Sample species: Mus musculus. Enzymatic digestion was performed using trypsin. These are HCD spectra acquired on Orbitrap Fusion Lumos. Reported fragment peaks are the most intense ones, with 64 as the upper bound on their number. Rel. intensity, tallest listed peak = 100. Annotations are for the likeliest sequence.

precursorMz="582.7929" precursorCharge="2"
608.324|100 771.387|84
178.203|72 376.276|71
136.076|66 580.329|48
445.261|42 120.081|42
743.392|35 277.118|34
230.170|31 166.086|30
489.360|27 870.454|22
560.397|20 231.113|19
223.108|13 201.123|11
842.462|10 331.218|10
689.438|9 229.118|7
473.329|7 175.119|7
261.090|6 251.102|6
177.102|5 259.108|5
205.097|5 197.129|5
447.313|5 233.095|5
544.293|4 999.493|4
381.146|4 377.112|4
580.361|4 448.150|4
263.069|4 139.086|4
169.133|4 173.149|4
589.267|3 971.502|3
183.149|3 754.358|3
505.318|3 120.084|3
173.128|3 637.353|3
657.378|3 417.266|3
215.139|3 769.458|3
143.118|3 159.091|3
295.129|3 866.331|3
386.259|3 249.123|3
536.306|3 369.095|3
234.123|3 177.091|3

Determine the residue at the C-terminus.
Residue: phenylalanine (F).

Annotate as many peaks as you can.
120.081 (imm F), 136.076 (imm Y), 166.086 (y1), 201.123 (VE-28 internal), 229.118 (VE internal), 230.170 (whole tag), 277.118 (y2-18), 295.129 (y2), 331.218 (b1), 417.266 (a2), 445.261 (b2), 580.329 (a3), 608.324 (b3), 743.392 (a4), 754.358 (b4-17), 771.387 (b4), 842.462 (a5), 870.454 (b5), 971.502 (a6), 999.493 (b6)

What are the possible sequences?
  [+229.1629]-TNYYVEF, secure, 98%

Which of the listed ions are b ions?
b1, b2, b3, b4, b5 and b6.